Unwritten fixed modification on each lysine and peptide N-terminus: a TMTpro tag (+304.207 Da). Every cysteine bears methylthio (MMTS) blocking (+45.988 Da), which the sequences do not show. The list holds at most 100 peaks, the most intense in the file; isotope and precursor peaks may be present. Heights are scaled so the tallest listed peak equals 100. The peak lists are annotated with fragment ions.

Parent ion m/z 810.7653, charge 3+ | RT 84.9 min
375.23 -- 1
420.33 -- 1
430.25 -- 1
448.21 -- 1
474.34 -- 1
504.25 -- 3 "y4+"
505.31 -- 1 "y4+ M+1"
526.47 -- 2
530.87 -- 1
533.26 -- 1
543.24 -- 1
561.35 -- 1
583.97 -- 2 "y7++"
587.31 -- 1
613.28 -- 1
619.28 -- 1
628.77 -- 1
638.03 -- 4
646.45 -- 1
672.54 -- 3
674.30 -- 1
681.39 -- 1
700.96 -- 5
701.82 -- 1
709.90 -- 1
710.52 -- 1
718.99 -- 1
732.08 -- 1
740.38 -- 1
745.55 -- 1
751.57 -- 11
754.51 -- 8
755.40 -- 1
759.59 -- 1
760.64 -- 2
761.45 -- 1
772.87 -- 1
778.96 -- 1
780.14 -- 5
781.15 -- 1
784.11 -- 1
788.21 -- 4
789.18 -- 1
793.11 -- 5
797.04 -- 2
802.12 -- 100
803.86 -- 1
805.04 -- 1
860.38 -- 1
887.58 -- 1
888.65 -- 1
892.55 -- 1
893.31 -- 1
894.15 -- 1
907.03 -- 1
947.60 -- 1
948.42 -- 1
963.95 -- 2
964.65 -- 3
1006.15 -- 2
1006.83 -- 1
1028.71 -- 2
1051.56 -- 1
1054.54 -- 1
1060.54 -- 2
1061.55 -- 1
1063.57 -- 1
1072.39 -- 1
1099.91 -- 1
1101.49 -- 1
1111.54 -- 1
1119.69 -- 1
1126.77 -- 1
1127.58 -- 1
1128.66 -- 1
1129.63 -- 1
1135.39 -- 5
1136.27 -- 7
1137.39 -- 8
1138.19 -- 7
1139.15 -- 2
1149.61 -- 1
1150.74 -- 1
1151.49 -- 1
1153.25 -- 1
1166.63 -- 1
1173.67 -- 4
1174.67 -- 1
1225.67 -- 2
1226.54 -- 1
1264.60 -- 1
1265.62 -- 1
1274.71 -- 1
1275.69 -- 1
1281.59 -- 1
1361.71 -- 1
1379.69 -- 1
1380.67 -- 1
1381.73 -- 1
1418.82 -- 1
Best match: DLILQCLDDKDESIR
Confidence in the match: 90%
Other contenders: none
Modifications: only the fixed ones
Chemical formula: C91[13C]14H178N22[15N]4O34S2
Error: -2.1 ppm
Protein: AP-3 complex subunit delta-1 (AP3D1, O14617)
Residues: 343-357
Observed mass: 2429.274 Da

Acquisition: Taxon: Homo sapiens. Experimental condition: strain: neuroblastoma cell line expressing inducible ALK-BirA*; material: cells; extract: streptavidin pull-down of biotinylated proteins. Protease for the digest: trypsin. Fragmentation: CID; instrument: Orbitrap Fusion Lumos. Fragments were measured at unit resolution, so match them within 0.5 m/z.